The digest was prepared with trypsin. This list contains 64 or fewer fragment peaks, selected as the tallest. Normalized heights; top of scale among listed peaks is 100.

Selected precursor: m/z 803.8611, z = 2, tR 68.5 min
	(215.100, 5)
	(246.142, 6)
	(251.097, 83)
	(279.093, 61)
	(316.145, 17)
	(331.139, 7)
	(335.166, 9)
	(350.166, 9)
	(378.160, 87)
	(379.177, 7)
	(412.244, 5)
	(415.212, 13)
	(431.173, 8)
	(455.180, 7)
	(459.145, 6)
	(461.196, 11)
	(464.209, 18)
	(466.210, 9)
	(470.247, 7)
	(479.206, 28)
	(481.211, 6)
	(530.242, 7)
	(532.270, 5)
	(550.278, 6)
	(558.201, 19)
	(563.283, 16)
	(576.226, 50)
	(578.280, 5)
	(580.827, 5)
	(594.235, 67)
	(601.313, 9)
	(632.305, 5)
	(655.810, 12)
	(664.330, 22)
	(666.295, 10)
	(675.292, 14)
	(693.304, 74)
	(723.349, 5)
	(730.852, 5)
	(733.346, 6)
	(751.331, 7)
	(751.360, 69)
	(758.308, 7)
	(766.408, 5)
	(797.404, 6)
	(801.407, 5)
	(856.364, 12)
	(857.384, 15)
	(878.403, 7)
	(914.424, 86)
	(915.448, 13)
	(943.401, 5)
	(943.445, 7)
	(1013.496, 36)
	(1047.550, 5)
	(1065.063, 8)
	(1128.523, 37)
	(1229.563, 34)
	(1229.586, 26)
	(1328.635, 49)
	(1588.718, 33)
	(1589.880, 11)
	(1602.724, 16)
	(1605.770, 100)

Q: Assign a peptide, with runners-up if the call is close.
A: DYVTDVYSTVEGMK
Confidence in the match: firm

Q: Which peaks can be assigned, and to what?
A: 215.100 [int. DV], 251.097 [a2], 279.093 [b2], 335.166 [y3], 350.166 [a3], 378.160 [b3], 461.196 [b4-H2O], 464.209 [y4], 479.206 [b4], 563.283 [y5], 576.226 [b5-H2O], 594.235 [b5], 655.810 [y12-H2O++], 664.330 [y6], 675.292 [b6-H2O], 693.304 [b6], 733.346 [y7-H2O], 751.360 [y7], 856.364 [b7], 914.424 [y8], 943.401 [b8], 1013.496 [y9], 1128.523 [y10], 1229.563 [y11], 1328.635 [y12]

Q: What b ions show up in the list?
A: b2, b3, b4, b5, b6, b7 and b8.

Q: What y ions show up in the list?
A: y3, y4, y5, y6, y7, y8, y9, y10, y11 and y12.

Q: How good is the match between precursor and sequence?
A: A theoretical m/z of 803.8689 puts the error at -9.7 ppm.